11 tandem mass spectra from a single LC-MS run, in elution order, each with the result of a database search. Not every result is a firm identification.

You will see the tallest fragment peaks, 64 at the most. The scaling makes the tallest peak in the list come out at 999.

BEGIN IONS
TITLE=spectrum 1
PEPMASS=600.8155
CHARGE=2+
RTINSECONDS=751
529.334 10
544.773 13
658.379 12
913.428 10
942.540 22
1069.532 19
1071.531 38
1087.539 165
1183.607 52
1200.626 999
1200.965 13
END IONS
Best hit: EEQRELQRL - 90%
Protein match: E3 ubiquitin-protein ligase TRIM34 (TRIM34, Q9BYJ4) | Order not shown by the fragments: Q3-R4, L6-Q7
Ion assignments:
ion	m/z
y4	529.334
y5	658.379
b7	913.428
y7	942.540
b8	1069.532
precursor	1200.626

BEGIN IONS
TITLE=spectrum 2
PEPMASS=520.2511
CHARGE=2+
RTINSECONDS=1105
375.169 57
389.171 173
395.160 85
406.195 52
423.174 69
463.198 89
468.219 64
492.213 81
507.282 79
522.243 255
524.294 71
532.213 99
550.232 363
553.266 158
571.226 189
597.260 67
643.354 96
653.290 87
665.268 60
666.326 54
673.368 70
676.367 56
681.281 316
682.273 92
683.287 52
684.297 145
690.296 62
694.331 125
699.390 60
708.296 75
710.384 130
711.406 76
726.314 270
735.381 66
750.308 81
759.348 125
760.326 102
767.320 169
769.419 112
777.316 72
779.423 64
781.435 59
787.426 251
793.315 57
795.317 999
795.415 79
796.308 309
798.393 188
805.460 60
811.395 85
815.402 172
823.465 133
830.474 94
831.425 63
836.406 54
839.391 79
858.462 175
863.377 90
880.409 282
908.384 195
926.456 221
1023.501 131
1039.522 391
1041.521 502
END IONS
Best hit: SHSTHMNIL - 85%
Protein match: DmX-like protein 2 (DMXL2, Q8TDJ6) | Order not shown by the fragments: S1-H2, S3-H5
Ion assignments:
ion	m/z
b4-H2O	395.160
internal HSTH	463.198
y8-NH3++	468.219
a5	522.243
b5-H2O	532.213
b5	550.232
b6	681.281
b6 iso1	682.273
b6 iso2	683.287
a7	767.320
b7-H2O	777.316
b7	795.317
b7 iso1	796.308
y7	815.402
a8	880.409
b8	908.384

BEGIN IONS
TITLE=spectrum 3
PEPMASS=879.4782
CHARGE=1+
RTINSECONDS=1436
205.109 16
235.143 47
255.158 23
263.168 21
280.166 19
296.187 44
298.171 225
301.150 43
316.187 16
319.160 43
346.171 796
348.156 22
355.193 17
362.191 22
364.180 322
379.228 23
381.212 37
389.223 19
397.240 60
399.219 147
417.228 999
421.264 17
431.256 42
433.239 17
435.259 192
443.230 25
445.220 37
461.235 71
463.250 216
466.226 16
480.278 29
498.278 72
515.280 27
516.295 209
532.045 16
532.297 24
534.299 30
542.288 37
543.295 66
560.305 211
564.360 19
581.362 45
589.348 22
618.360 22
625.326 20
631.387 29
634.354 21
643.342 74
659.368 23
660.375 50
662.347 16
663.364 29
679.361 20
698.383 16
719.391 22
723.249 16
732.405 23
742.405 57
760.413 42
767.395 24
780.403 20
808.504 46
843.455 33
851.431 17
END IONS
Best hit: VTYVPVTT - 98%
Protein match: Large ribosomal subunit protein eL31 (RPL31, P62899) | Order not shown by the fragments: none
Ion assignments:
ion	m/z
internal PVT-H2O	280.166
internal PVT	298.171
b3	364.180
internal VPVT	397.240
y4-H2O	399.219
y4	417.228
a4	435.259
internal TYVP	461.235
b4	463.250
y5	516.295
b5-H2O	542.288
b5	560.305
b6	659.368
y6	679.361
b7-H2O	742.405
b7	760.413
y7	780.403

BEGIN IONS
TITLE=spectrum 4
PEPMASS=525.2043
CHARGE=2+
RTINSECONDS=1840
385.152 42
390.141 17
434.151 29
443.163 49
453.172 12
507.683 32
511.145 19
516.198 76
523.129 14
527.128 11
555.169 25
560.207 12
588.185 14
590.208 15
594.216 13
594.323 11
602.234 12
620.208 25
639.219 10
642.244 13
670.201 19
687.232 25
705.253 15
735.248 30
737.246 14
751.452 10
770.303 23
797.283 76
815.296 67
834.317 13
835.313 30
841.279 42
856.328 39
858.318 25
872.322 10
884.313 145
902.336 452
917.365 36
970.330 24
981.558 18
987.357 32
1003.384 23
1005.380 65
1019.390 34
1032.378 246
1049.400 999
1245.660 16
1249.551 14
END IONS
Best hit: unknown

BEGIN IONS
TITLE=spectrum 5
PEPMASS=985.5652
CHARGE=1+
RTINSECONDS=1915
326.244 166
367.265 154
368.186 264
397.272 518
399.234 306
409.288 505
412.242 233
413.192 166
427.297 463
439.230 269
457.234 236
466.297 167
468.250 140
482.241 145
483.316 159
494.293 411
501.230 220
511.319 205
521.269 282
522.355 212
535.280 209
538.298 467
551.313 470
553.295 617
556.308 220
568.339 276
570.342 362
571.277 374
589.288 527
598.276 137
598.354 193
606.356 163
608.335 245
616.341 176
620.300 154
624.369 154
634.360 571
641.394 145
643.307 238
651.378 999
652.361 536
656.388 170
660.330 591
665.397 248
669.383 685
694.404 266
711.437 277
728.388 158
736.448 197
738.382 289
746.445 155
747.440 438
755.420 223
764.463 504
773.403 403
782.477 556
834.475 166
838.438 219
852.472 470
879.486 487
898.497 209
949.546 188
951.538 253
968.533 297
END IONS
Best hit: VLLANGTLNA - 98%
Protein match: eIF5-mimic protein 2 (BZW1, Q7L1Q6) | Order not shown by the fragments: V1-L2, N9-A10
Ion assignments:
ion	m/z
b3	326.244
b4	397.272
y5-H2O	457.234
b5-NH3	494.293
b5	511.319
b6-NH3	551.313
b6	568.339
y6-H2O	571.277
y6	589.288
a7	641.394
y7-NH3	643.307
b7-H2O	651.378
b7-NH3	652.361
y7	660.330
b7	669.383
y8-H2O	755.420
b8-H2O	764.463
y8	773.403
b8	782.477
b9-NH3	879.486
precursor-NH3	968.533

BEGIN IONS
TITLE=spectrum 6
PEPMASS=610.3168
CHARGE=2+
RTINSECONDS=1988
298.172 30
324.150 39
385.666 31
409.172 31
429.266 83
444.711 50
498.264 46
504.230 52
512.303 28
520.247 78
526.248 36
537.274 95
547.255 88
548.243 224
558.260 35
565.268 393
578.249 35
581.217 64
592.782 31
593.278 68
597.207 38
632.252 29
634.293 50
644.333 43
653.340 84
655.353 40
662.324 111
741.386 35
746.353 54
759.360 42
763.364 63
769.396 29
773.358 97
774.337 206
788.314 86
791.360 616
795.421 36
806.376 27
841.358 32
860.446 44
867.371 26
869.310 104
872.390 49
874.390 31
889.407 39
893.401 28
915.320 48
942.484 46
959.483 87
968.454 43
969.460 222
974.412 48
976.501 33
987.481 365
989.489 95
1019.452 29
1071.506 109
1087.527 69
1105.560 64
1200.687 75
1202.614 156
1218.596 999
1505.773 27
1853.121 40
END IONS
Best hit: QHEGLPEPVTL - 95%
Protein match: HLA class I histocompatibility antigen, alpha chain E (HLA-E, P13747) | Order not shown by the fragments: Q1-L5, T10-L11
Ion assignments:
ion	m/z
internal PVT	298.172
internal PEP	324.150
y4	429.266
b8++	444.711
y10-H2O++	537.274
b5-H2O	547.255
b5-NH3	548.243
b5	565.268
y6	655.353
b6	662.324
a7	763.364
b7-H2O	773.358
b7-NH3	774.337
b7	791.360
a9	959.483
b9-H2O	969.460
b9	987.481
b10-NH3	1071.506

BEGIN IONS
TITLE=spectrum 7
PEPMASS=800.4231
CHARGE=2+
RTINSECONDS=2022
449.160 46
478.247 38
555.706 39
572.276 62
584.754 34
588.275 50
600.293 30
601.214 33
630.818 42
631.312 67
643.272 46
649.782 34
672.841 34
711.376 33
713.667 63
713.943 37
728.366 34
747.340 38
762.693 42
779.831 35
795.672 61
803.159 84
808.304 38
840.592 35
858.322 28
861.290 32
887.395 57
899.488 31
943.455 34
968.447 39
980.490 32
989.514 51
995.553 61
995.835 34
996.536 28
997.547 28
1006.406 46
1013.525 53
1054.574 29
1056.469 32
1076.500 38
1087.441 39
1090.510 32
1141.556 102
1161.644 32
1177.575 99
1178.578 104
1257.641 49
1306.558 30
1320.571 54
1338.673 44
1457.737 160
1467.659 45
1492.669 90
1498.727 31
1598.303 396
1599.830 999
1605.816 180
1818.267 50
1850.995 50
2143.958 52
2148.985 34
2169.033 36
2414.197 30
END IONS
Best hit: no confident match

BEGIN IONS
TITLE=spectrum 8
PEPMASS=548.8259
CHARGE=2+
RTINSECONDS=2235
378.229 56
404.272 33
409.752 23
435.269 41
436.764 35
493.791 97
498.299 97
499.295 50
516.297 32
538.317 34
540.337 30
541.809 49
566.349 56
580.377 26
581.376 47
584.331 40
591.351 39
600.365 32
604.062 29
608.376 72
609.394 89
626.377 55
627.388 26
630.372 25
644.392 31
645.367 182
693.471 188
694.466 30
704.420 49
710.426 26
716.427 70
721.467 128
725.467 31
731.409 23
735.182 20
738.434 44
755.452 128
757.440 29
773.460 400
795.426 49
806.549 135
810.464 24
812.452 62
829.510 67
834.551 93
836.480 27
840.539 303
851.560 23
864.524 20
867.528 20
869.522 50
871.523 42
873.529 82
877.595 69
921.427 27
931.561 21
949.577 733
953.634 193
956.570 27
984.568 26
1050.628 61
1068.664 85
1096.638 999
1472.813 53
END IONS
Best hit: not identified

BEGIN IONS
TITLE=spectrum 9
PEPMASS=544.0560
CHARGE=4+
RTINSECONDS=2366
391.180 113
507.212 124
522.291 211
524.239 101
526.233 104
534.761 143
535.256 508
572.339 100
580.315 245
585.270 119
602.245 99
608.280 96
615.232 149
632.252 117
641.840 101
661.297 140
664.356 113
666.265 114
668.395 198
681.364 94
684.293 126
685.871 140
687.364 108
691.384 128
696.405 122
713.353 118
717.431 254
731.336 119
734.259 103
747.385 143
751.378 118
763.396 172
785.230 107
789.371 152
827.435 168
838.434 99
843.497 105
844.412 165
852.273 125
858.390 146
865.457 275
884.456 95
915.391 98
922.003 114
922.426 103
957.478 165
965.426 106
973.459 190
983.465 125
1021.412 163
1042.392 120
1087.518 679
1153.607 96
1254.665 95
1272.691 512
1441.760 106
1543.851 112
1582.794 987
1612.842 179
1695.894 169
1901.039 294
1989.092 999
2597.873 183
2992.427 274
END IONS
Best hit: no reliable match

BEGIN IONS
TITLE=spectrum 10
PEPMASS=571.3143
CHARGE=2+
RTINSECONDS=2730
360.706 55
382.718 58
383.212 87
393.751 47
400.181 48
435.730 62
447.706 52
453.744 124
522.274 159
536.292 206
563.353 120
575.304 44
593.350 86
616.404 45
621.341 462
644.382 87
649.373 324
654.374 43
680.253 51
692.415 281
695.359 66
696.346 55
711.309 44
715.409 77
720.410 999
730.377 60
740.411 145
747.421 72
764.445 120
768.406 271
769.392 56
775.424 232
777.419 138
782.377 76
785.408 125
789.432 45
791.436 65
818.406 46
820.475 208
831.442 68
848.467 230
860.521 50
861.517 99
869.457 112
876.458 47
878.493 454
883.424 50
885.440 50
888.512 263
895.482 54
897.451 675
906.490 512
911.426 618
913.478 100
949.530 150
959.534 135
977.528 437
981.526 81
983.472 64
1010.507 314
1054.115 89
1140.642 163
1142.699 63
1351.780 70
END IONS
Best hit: RHVEVFELL - 95%
Protein match: Multiple PDZ domain protein (MPDZ, O75970) | Order not shown by the fragments: R1-H2, V3-E4
Ion assignments:
ion	m/z
b4	522.274
a5	593.350
b5	621.341
a6	740.411
b6	768.406
y7	848.467
a7	869.457
b7	897.451
Apparently also in the isolation window: FVRIGAMLAY (2+), giving b6 644.382, b7 775.424, b8 888.512, b9 959.534

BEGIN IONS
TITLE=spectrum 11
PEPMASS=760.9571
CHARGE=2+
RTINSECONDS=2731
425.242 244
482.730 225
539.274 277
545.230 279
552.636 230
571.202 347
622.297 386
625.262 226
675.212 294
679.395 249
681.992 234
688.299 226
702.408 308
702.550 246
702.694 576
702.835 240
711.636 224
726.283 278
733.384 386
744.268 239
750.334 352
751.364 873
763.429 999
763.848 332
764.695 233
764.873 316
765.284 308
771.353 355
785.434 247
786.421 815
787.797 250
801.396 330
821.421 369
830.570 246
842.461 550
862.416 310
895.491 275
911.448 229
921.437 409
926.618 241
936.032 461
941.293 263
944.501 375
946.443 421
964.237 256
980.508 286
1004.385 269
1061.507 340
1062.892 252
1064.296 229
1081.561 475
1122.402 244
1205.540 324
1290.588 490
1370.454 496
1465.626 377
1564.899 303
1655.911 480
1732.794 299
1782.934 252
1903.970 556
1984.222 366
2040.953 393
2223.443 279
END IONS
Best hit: no confident match

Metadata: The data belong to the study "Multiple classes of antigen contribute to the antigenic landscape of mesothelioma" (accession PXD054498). The sample is from Homo sapiens. Which protease was used? None; the peptides were measured undigested. The spectra were recorded on Bruker Daltonics timsTOF series.